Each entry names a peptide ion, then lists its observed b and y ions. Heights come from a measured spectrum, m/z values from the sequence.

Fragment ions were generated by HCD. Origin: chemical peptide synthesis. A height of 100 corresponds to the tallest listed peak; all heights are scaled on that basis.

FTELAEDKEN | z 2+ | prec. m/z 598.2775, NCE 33
133.06;11 y1
249.12;50 b2
378.17;39 b3
390.20;30 y3
505.23;48 y4
634.27;42 y5
705.30;100 y6
818.39;48 y7
947.43;43 y8
1048.48;17 y9

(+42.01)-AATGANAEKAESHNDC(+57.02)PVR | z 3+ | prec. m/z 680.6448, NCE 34
175.12;49 y1
185.09;96 b2
286.14;21 b3
343.16;12 b4
371.24;21 y3
449.20;15 y7(2+)
492.72;19 y8(2+)
531.27;75 y4
592.76;13 y10(2+)
646.30;30 y5
656.81;39 y11(2+)
721.33;34 y12(2+)
756.85;17 y13(2+)
760.34;64 y6
813.87;56 y14(2+)
849.39;31 y15(2+)
877.90;100 y16(2+)
897.40;26 y7
928.42;50 y17(2+)
963.94;19 y18(2+)
984.43;44 y8
1113.47;23 y9
1184.51;39 y10
1312.61;17 y11
1441.65;11 y12

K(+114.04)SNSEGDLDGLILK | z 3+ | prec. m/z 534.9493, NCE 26
147.11;13 y1
260.20;16 y2
330.18;4 b2
330.65;6 b5(2+)
359.16;2 b6(2+)
373.28;10 y3
386.25;13 y7(2+)
416.68;16 b7(2+)
444.22;8 b3
472.28;2 y9(2+)
473.22;5 b8(2+)
486.36;3 y4
530.73;4 b9(2+)
531.25;19 b4
543.39;45 y5
559.24;1 b10(2+)
615.78;3 b11(2+)
658.41;100 y6
660.29;21 b5
717.32;10 b6
728.87;2 b13(2+)
771.50;29 y7
832.34;61 b7
886.52;9 y8
943.55;26 y9
1117.48;2 b10
1230.56;3 b11

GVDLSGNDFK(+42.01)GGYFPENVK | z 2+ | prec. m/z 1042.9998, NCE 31
147.11;7 y1
157.10;9 b2
246.18;5 y2
272.12;35 b3
360.22;12 y3
385.21;3 b4
472.24;5 b5
489.27;4 y4
586.32;100 y5
595.28;2 b12(2+)
733.39;28 y6
758.33;2 b8
896.45;6 y7
905.40;1 b9
953.47;13 y8
1010.49;49 y9
1075.51;1 b10
1180.60;20 y10
1327.67;11 y11
1442.70;5 y12
1556.74;3 y13
1613.76;7 y14
1700.79;7 y15

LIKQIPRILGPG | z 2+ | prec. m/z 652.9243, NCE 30
173.09;18 y2
227.18;10 b2
230.11;14 y3
343.20;2 y4
355.27;6 b3
425.29;2 b7(2+)
481.83;4 b8(2+)
483.33;28 b4
538.37;4 b9(2+)
539.84;100 y10(2+)
566.88;2 b10(2+)
596.41;22 b5
612.38;2 y6
709.44;98 y7
822.52;47 y8
849.57;4 b7
950.58;70 y9
962.65;3 b8
1075.73;6 b9
1078.67;30 y10
1132.76;8 b10

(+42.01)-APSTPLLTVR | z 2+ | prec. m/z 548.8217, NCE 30
175.12;7 y1
211.11;5 b2
274.19;1 y2
298.14;2 b3
349.73;10 y6(2+)
375.24;5 y3
400.26;8 y7(2+)
488.32;7 y4
492.30;100 y9(2+)
601.40;5 y5
698.46;83 y6
799.50;16 y7
886.54;18 y8
983.59;2 y9

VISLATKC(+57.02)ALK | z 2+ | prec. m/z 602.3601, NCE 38
147.11;100 y1
213.16;51 b2
260.20;26 y2
300.19;23 b3
360.71;9 y6(2+)
396.23;8 y7(2+)
491.26;60 y4
496.28;13 y9(2+)
585.36;11 b6
619.36;25 y5
720.41;42 y6
791.44;70 y7
904.53;28 y8
991.56;79 y9